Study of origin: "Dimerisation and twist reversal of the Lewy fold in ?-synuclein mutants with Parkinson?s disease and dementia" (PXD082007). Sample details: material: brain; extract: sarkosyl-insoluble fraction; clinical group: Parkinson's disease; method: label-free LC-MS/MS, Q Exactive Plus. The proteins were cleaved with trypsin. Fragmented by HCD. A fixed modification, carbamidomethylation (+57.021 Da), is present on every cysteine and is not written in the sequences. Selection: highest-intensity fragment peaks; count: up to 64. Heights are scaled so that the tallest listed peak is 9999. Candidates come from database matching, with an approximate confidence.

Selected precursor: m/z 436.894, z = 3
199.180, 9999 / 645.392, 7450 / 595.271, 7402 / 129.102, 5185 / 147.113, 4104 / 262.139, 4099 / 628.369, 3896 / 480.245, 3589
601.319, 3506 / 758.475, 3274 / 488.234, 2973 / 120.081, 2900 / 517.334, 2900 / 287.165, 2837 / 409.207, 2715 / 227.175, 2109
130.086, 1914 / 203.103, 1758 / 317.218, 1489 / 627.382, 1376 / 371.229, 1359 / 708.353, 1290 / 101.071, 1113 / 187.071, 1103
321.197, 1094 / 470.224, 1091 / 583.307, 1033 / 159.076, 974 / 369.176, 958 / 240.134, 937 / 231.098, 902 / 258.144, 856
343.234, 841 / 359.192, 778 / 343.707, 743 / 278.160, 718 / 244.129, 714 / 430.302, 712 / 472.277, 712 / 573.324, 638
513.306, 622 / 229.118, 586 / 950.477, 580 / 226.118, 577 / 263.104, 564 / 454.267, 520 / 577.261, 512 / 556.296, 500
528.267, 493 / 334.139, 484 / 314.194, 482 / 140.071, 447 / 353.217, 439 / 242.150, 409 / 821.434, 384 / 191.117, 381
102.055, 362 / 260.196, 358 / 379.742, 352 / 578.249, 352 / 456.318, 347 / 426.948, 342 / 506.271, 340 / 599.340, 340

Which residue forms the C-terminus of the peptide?
Lysine [K].

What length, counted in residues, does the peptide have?
It contains 11 residues.

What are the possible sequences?
TEKEILDAFDK - 99%

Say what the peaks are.
immonium E 102.055, immonium F 120.081, y(1)-H2O 129.102, y(1)-NH3 130.086, y(1) 147.113, int. DA-CO 159.076, int. DA 187.071, int. IL-CO 199.180, a(2) 203.103, int. IL 227.175, int. LD 229.118, b(2) 231.098, int. EK-H2O 240.134, y(2)-H2O 244.129, int. EK 258.144, y(2) 262.139, int. FD 263.104, int. DAF 334.139, int. KEI-H2O 353.217, b(3) 359.192, int. KEI 371.229, y(3) 409.207, b(4)-H2O 470.224, y(4) 480.245, b(4) 488.234, a(5) 573.324, y(5)-H2O 577.261, y(5)-NH3 578.249, b(5)-H2O 583.307, y(5) 595.271, b(5) 601.319, y(6) 708.353, y(7) 821.434, y(8) 950.477

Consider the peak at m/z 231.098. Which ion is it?
The ion observed at m/z 231.098 is b(2). It represents the first 2 residues (TE), charge 1+.

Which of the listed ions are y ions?
y1, y2, y3, y4, y5, y6, y7 and y8.

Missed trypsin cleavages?
Yes: after K3 (1 in all).

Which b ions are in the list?
b2, b3, b4 and b5.